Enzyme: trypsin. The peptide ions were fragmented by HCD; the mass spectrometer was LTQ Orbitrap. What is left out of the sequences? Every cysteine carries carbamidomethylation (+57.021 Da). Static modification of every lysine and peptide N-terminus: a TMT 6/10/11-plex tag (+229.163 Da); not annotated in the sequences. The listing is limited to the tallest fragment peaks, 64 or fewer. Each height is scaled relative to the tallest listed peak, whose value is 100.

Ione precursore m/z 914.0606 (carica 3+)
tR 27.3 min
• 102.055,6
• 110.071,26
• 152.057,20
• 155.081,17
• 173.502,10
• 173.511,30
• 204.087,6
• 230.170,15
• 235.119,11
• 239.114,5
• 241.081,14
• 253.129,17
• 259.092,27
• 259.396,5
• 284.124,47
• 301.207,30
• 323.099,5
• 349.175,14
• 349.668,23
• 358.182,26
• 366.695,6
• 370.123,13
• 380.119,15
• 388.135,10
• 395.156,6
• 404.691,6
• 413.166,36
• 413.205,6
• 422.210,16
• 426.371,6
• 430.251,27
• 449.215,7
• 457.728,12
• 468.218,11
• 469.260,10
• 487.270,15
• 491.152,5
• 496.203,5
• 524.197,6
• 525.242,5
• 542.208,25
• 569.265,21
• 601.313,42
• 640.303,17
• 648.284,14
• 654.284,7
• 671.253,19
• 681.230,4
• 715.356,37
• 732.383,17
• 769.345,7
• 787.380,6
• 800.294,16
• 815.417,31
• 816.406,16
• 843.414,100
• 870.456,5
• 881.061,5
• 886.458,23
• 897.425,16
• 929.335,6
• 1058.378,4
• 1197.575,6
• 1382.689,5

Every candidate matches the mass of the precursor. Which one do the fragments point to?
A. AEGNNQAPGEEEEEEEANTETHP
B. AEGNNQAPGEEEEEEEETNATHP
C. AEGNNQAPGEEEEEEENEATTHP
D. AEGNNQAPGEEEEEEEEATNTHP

Choose D, AEGNNQAPGEEEEEEEEATNTHP.

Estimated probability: 99%
Identified fragments:
b6 843.414
internal PGE 284.124
b4 601.313
b5 715.356
internal PGEE 413.166
a6 815.417
b1 301.207
b2 430.251
Imm-H 110.071
internal PGEEE 542.208
y5 569.265
internal PGEEEE 671.253
y2 253.129
y6 640.303
b7-NH3 897.425
b3 487.270
whole tag 230.170
internal EEE-H2O 370.123
y2-H2O 235.119
y4 468.218
b3-H2O 469.260
internal EEE 388.135
y7 769.345
Imm-E 102.055
b10 1197.575